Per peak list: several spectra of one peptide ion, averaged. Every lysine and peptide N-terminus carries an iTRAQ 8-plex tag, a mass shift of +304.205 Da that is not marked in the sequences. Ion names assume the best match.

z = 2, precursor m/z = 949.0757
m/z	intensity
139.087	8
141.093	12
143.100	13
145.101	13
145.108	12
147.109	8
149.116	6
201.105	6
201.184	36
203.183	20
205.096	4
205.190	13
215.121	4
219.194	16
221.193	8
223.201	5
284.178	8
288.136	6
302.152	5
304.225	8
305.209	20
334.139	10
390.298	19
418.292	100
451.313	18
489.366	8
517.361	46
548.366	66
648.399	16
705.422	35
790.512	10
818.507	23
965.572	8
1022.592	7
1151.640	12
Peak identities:
418.292 → b_1
548.366 → y_2
517.361 → b_2
705.422 → b_4
818.507 → b_5
305.209 → cleaved tag
390.298 → a_1
451.313 → y_1
648.399 → b_3
1151.640 → b_8
334.139 → internal FGE
790.512 → a_5
965.572 → b_6
489.366 → a_2
1022.592 → b_7
288.136 → internal VMG
302.152 → internal MGL
205.096 → internal FG
Shortlist:
* IVMGLFGEVVPK (prob. 99%)
Mods: only the fixed ones
Monoisotopic mass: 1896.1368 Da
Backbone bonds with an ion: 10 of 11
Protein match: Peptidyl-prolyl cis-trans isomerase CYP20-3, chloroplastic (CYP20-3, P34791)
Location: 111-122
Organism: Arabidopsis thaliana
Order not fixed by the main ion series: none

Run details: The sample analysed here came from Arabidopsis thaliana. The experiment used HCD for fragmentation.